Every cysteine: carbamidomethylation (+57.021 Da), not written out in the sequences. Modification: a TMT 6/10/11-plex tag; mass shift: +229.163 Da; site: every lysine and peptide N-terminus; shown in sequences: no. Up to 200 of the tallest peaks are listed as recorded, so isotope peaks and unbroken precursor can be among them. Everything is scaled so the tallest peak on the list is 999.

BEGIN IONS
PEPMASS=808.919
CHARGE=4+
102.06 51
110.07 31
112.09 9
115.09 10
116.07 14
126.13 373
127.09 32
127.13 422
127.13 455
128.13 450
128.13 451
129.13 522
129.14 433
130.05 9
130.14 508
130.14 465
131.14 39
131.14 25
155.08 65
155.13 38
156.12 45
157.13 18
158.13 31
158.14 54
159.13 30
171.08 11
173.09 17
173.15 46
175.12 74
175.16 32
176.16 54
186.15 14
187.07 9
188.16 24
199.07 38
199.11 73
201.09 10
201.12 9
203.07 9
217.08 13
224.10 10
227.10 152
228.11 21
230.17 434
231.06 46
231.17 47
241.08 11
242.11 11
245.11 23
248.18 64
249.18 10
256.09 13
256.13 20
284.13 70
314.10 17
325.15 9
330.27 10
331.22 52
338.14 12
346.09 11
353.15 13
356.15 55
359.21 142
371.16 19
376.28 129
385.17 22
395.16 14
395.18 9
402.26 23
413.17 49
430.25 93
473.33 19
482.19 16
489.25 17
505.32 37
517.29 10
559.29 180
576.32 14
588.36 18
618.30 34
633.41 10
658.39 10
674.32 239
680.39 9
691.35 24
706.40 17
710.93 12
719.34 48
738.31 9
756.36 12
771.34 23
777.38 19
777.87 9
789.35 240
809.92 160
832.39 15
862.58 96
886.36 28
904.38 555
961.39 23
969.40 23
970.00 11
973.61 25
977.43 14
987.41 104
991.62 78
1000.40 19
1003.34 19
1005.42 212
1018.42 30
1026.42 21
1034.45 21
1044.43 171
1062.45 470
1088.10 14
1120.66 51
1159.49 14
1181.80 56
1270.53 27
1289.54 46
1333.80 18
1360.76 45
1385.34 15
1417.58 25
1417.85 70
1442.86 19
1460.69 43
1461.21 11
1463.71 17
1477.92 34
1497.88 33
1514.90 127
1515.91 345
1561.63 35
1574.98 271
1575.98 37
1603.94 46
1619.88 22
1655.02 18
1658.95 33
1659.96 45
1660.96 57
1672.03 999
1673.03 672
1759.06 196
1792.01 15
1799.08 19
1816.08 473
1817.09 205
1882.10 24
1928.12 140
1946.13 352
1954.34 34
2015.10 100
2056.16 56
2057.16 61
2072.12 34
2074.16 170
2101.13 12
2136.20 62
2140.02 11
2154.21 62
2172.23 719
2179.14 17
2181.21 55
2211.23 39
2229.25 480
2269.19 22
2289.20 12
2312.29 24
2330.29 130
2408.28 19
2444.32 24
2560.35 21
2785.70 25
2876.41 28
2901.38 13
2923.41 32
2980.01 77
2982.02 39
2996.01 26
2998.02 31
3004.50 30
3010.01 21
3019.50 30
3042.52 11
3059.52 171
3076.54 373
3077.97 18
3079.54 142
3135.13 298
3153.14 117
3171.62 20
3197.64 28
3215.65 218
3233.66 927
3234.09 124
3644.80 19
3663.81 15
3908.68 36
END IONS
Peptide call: EAEDDDTGPEEGSPPKEEKEK
Certainty: confident
Modified residues: only the fixed ones; Formula: C126[13C]16H226N28[15N]4O52; Backbone bonds with an ion: 19 of 20; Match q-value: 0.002; Neutral mass: 3231.647 Da; Order not shown by the fragments: none
Annotated peaks: imm E (102.06); tag reporter (126.13); GP-CO internal (127.09); tag reporter (127.13); tag reporter (127.13); tag reporter (128.13); tag reporter (128.13); tag reporter (129.13); tag reporter (129.14); tag reporter (130.14); tag reporter (130.14); tag reporter (131.14); tag reporter (131.14); GP internal (155.08); AE-CO internal (173.09); EG internal (187.07); DT-H2O internal (199.07); PE-CO internal (199.11); AE internal (201.09); DD-CO internal (203.07); DT internal (217.08); GSP-H2O internal (224.10); PE internal (227.10); PE internal iso1 (228.11); cleaved tag (230.17); DD internal (231.06); cleaved tag iso1 (231.17); GSP internal (242.11); TGP internal (256.13); GPE internal (284.13); a1 (331.22); PEE-H2O internal (338.14); DDD internal (346.09); PEE internal (356.15); b1 (359.21); DTGP internal (371.16); y1 (376.28); TGPE internal (385.17); a2 (402.26); GPEE internal (413.17); b2 (430.25); y2 (505.32); b3 (559.29); b4 (674.32); b5-H2O (771.34); b5 (789.35); y3 (862.58); b6-H2O (886.36); b6 (904.38); y4-H2O (973.61); a7 (977.43); b7-H2O (987.41); y4 (991.62); b7 (1005.42); a8 (1034.45); b8-H2O (1044.43); b8 (1062.45); y5 (1120.66); b9 (1159.49); b10-H2O (1270.53); b11 (1417.58); y6 (1477.92); b13 (1561.63); y7 (1574.98); y7 iso1 (1575.98); y8 (1672.03); y8 iso1 (1673.03); y9 (1759.06); y10 (1816.08); y10 iso1 (1817.09); y12-H2O (2056.16); y12-H2O iso1 (2057.16); y12 (2074.16); y13-NH3 (2154.21); y14-NH3 (2211.23); y16 (2444.32)

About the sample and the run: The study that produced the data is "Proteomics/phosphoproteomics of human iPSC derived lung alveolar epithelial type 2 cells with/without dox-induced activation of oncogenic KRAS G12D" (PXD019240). The specimen is from Homo sapiens. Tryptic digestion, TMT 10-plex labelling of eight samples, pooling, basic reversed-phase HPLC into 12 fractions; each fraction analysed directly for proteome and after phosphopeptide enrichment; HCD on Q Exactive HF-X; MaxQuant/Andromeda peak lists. Sample details: strain: iPSC line with NKX2-1 GFP and SFTPC tdTomato reporters; material: iPSC-derived alveolar epithelial type 2 cells; genotype: doxycycline-inducible KRAS G12D in AAVS1; extract: whole proteome; tmt mix: doxycycline vs vehicle. Enzyme: trypsin. Spectrometer: Q Exactive HF-X. Multiply charged fragments may be listed at their singly charged m/z, since the data were charge-deconvoluted.